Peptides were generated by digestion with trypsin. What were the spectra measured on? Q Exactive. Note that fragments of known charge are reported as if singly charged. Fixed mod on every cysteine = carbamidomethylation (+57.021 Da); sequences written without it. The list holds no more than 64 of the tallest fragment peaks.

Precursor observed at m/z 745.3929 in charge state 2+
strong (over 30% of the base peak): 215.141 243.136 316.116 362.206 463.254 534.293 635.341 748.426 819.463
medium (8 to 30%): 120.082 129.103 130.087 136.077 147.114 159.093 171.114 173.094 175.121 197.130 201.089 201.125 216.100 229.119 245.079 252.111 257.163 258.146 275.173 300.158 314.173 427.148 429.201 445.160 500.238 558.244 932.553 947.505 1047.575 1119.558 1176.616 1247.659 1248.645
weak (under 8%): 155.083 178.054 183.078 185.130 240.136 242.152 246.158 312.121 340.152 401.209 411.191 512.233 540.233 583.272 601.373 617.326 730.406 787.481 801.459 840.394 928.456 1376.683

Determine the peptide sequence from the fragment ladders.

Precursor: m/z 745.3929; charge: 2+; neutral mass: 1488.771 Da.

y series, C-terminal residue first, counted from water plus a proton (19.018):
y1 147.114: +128.096 = K
y2 275.173: +128.059 = Q
y3 362.206: +87.033 = S
y4 463.254: +101.048 = T
y5 534.293: +71.039 = A
y6 635.341: +101.048 = T
y7 748.426: +113.085 = L/I
y8 819.463: +71.037 = A
y9 932.553: +113.090 = L/I
y10 1047.575: +115.022 = D
y11 1176.616: +129.041 = E
y12 1247.659: +71.043 = A
MH+ - last y ion: 242.12 = a gap that may be E + L/I, or K + N, or N + Q (this step gives no order)

In the b series, reading runs from the N-terminus and begins at a proton (1.007):
b2 243.136: +242.129 = a gap that may be E + L/I, or K + N (this step gives no order)
b3 314.173: +71.037 = A
b5 558.244: +244.071 = a gap that may be D + E, or M(+15.99) + P (this step gives no order)

Result: [gap 242.129]AEDLALTATSQK, incomplete where a mass is shown. L is written for L/I.

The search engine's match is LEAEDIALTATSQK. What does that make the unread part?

LE weighs 242.127, for the gap of 242.129.
Peptide mass: 1488.767 Da (calculated).

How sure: high
Explained peaks: a2+ at 215.141 | b2+ at 243.136 | y8+ at 819.463 | y6+ at 635.341 | y7+ at 748.426 | y4+ at 463.254 | int. AED at 316.116 | y3+ at 362.206 | y5+ at 534.293 | y10+ at 1047.575 | b3+ at 314.173 | y1-H2O+ at 129.103 | int. EA at 201.089 | y9+ at 932.553 | y12+ at 1247.659 | int. TA at 173.094 | y1+ at 147.114 | y11+ at 1176.616 | y2-NH3+ at 258.146 | int. AEDI at 429.201 | b5+ at 558.244 | int. DIA at 300.158 | int. DI-CO at 201.125 | int. ED at 245.079 | y2+ at 275.173 | int. EAED at 445.160 | int. SQ at 216.100 | int. DI at 229.119 | y1-NH3+ at 130.087 | y2-H2O+ at 257.163 | int. EA-H2O at 183.078 | int. IA at 185.130 | y6-H2O+ at 617.326 | int. TA-H2O at 155.083 | b5-H2O+ at 540.233 | y8-H2O+ at 801.459